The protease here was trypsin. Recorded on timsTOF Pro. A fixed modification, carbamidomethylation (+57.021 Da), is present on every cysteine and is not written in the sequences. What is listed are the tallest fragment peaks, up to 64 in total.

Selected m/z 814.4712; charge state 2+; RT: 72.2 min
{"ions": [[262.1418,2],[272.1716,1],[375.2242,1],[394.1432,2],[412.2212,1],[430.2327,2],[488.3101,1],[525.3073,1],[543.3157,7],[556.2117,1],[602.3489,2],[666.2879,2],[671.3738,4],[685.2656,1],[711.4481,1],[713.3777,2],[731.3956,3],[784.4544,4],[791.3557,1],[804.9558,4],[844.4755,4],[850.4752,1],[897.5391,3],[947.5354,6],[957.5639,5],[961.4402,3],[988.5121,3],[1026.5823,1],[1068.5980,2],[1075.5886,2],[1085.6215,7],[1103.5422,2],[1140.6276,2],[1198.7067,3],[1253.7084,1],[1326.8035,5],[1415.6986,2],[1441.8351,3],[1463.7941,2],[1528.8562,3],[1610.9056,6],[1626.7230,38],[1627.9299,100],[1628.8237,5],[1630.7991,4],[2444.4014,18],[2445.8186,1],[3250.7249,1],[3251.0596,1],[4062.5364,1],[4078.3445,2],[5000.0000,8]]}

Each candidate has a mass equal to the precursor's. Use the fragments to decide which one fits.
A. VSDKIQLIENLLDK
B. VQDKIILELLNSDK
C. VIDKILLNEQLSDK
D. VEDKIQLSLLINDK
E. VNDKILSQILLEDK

A

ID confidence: 0.99
Explained peaks: 262.1418 -> y2, 375.2242 -> y3, 412.2212 -> b4-H2O, 430.2327 -> b4, 488.3101 -> y4, 525.3073 -> b5-H2O, 543.3157 -> b5, 602.3489 -> y5, 671.3738 -> b6, 713.3777 -> y6-H2O, 731.3956 -> y6, 784.4544 -> b7, 844.4755 -> y7, 897.5391 -> b8, 957.5639 -> y8, 1026.5823 -> b9, 1068.5980 -> y9-NH3, 1085.6215 -> y9, 1140.6276 -> b10, 1198.7067 -> y10, 1253.7084 -> b11, 1326.8035 -> y11, 1441.8351 -> y12, 1463.7941 -> b13-H2O, 1528.8562 -> y13, 1627.9299 -> precursor